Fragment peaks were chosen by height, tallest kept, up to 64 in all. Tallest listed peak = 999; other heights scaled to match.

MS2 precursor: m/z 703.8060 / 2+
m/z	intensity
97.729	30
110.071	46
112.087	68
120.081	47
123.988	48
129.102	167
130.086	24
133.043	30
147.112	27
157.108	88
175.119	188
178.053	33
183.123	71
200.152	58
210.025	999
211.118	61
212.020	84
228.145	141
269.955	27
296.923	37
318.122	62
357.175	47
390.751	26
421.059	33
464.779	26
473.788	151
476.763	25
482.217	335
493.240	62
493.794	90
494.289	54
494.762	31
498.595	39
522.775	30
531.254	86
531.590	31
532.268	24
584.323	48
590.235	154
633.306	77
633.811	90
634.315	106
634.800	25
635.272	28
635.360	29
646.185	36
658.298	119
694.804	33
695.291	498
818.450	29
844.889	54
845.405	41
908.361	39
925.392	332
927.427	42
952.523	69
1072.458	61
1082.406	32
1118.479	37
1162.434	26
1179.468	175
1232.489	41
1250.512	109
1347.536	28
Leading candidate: RAPPC[Carbamidomethyl]NNDFC[Carbamidomethyl]R (99%)
Mods: carbamidomethylation on C5 and carbamidomethylation on C10 | Precursor error: -0.3 ppm | From protein: MAX gene-associated protein (Mga, A2AWL7) | Protein positions: 1040-1050 | Protein's organism: Mus musculus | Observed mass: 1405.597 Da
Explained peaks: 695.291 (p-NH3++) | 482.217 (y3) | 925.392 (b8) | 175.119 (y1) | 1179.468 (y9) | 590.235 (y9++) | 228.145 (b2) | 157.108 (y1-H2O) | 112.087 (imm(R-NH3)) | 318.122 (y2-NH3) | 211.118 (b2-NH3) | 1072.458 (b9) | 200.152 (a2) | 120.081 (imm(F)) | 1232.489 (b10) | 908.361 (b8-NH3) | 694.804 (p-H2O++) | 1082.406 (y8) | 133.043 (imm(C(cam))) | 1162.434 (y9-NH3)

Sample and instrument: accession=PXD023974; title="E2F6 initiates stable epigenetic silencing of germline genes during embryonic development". In terms of species, the sample is from Mus musculus. Recorded for this sample: strain: E14TG2a embryonic stem cells; material: nuclear extract; genotype: 3xHA-E2F6 expressing; treatment: anti-HA immunoprecipitation. MS instrument: Q Exactive Plus.